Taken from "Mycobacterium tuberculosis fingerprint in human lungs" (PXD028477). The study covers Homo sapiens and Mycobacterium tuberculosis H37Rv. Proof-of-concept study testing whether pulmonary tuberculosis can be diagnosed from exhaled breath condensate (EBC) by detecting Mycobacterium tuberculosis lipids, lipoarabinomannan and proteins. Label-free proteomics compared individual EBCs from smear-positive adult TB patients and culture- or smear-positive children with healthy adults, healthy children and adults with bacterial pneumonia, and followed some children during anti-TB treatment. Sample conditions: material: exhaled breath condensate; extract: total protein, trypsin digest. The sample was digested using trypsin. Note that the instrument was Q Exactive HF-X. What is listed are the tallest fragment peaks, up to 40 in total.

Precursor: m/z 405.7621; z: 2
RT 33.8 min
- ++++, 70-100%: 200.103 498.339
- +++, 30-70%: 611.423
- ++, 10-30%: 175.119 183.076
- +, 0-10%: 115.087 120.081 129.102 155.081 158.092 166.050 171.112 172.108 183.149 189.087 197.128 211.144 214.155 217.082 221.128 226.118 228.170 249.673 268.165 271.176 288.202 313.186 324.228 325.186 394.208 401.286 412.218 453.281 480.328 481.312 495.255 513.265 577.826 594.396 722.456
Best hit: AQIPILR (prob. 99%)
PTMs: none
Elemental formula: C37H67N11O9
Precursor mass error: -3.3 ppm
Intensity explained: 85%
Bonds covered: 5 of 6
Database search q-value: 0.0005
From protein: Apolipoprotein B-100 (APOB, P04114)
Organism: Homo sapiens
Stretches of unproven order: A1-Q2
Identified fragments:
y1 175.119
y2 288.202
y3 401.286
y4 498.339
y4++ 249.673
y5 611.423
b2 200.103
b3 313.186
y1-NH3 158.092
y2-NH3 271.176
y4-H2O 480.328
y4-NH3 481.312
y5-NH3 594.396
y6-NH3 722.456
b2-NH3 183.076
a2 172.108
int IP-CO 183.149
int IP 211.144
int IPI 324.228